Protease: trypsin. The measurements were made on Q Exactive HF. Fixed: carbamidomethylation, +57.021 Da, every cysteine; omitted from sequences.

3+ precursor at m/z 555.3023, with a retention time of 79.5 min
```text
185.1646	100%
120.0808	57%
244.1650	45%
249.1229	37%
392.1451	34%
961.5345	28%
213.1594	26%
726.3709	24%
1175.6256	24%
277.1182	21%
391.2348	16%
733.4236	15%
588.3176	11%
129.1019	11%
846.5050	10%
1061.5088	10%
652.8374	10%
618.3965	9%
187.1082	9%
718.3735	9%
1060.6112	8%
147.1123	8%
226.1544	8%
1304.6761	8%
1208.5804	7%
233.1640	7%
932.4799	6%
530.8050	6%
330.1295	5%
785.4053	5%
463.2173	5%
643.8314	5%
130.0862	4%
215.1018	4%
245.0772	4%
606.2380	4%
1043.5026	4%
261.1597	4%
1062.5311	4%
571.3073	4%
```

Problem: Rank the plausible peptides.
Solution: VIFEDVDIDKVFPK
P(correct): 99%

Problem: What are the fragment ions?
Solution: 120.0808 F immonium, 129.1019 y1-H2O, 130.0862 y1-NH3, 147.1123 y1, 185.1646 a2, 187.1082 int(DV-CO), 213.1594 b2, 215.1018 int(DV), 226.1544 y2-H2O, 233.1640 int(IF-CO), 244.1650 y2, 245.0772 int(ED), 249.1229 int(FE-CO), 261.1597 int(IF), 277.1182 int(FE), 330.1295 int(DVD), 391.2348 y3, 392.1451 int(FED), 530.8050 y9(2+), 588.3176 y10(2+), 618.3965 y5, 643.8314 y11-H2O(2+), 652.8374 y11(2+), 726.3709 y12(2+), 733.4236 y6, 846.5050 y7, 961.5345 y8, 1060.6112 y9, 1175.6256 y10, 1304.6761 y11

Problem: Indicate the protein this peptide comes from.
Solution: Microtubule-associated protein futsch (A0A7M7HGD8), residues 1311 to 1324 (shared; other genes: 1).